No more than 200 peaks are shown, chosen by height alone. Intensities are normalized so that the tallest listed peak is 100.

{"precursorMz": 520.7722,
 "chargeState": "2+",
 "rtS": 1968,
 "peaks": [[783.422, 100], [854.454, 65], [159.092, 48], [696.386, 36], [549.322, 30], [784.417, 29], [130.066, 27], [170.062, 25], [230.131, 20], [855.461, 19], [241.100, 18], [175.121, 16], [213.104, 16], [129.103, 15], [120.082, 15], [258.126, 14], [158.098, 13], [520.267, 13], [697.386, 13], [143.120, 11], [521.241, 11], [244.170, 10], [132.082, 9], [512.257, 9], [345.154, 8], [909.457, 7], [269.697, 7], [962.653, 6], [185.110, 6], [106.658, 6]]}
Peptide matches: {"WASFGFAVR": "99%"}
PTMs: none; Molecular formula: C51H69N13O11; Precursor mass error: +5.7 ppm; Matched intensity: 63%; Stretches of unproven order: G5-V8
Matched peaks:
ion	m/z
imm(F)	120.08
imm(W)	159.09
y1	175.12
a2	230.13
b2	258.13
b3	345.15
precursor-NH3 2+	512.26
y5	549.32
y6	696.39
y6 isotope	697.39
y7	783.42
y8	854.45
y8 isotope	855.46

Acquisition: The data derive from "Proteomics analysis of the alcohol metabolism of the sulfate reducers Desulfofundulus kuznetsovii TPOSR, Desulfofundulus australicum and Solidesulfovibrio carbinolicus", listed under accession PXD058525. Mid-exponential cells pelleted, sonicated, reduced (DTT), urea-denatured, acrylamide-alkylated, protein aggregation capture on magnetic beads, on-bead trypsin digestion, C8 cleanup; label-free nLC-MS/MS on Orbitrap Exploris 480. Sample details: material: cells; genotype: wild type; treatment: electron donor: ethanol; dose: 20 mM; medium: sulfate basal medium with cobalt and vitamin B12; time: mid-exponential phase. Peptides were generated by digestion with trypsin. The instrument in this experiment was Orbitrap Exploris 480; ions were fragmented by HCD.